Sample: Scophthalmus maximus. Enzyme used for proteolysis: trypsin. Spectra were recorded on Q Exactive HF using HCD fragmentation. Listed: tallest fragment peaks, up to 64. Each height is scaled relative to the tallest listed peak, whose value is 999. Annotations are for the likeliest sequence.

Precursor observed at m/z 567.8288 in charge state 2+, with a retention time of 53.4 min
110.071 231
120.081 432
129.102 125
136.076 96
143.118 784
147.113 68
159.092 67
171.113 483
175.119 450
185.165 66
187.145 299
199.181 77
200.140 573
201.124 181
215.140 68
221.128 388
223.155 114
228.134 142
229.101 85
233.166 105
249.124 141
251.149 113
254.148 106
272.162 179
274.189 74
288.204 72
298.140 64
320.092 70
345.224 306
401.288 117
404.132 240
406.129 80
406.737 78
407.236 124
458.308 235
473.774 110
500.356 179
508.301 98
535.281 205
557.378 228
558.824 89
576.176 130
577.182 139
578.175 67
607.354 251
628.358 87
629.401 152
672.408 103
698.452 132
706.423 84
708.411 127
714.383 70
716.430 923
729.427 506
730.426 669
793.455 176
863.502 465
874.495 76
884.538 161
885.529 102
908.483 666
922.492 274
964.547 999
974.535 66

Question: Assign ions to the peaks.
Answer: y1 at 175.119, y2 at 288.204, y3 at 401.288, y4 at 500.356, y5 at 629.401, y6 at 716.430, y7 at 863.502, y8 at 964.547, b2 at 171.113, b3 at 272.162, y8-H2O++ at 473.774, b3-H2O at 254.148, a2 at 143.118, p-H2O++ at 558.824, imm. F at 120.081

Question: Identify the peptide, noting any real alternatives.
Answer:
#1 AVTFSEVLLR, probability 99%